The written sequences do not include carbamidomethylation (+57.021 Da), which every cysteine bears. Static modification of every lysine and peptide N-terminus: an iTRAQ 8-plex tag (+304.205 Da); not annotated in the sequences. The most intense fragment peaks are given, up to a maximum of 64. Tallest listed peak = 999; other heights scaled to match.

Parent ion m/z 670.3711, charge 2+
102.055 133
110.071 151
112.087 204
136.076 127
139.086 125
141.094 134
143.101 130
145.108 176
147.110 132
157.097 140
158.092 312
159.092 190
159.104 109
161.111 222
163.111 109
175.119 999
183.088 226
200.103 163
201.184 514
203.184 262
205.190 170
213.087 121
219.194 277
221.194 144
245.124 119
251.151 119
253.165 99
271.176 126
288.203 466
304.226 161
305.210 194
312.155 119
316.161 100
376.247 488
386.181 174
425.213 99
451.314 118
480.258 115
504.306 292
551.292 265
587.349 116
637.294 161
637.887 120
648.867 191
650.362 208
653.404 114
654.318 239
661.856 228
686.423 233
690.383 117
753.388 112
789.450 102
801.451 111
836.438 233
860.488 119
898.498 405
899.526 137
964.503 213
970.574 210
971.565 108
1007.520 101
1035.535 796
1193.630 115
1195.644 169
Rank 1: AQWVAFASR
P(correct): 0.99
Not ruled out: none
Molecular formula: C55[13C]7H94N17[15N]O15
Calculated mass: 1338.7351 Da
Precursor error: -5.6 ppm
Intensity explained: 35%
Backbone bonds with an ion: 6 of 8
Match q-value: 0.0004
Observed mass: 1338.728 Da
Order taken from the database: F6-S8
Fragment annotation: immonium R-NH3 = 112.087; y1-NH3 = 158.092; immonium W = 159.092; y1 = 175.119; y2-NH3 = 245.124; tag ion = 305.210; y3-NH3 = 316.161; b1 = 376.247; y4 = 480.258; b2 = 504.306; y5 = 551.292; y6 = 650.362; precursor-NH3++ = 661.856; b3 = 690.383; b4 = 789.450; y7 = 836.438; b5 = 860.488; y8 = 964.503

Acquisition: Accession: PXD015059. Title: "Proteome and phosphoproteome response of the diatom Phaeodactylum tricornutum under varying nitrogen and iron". Organism: Phaeodactylum tricornutum. Conditions of this sample: material: cells. Cleavage enzyme: trypsin. Measurements were performed with LTQ Orbitrap Velos as the instrument.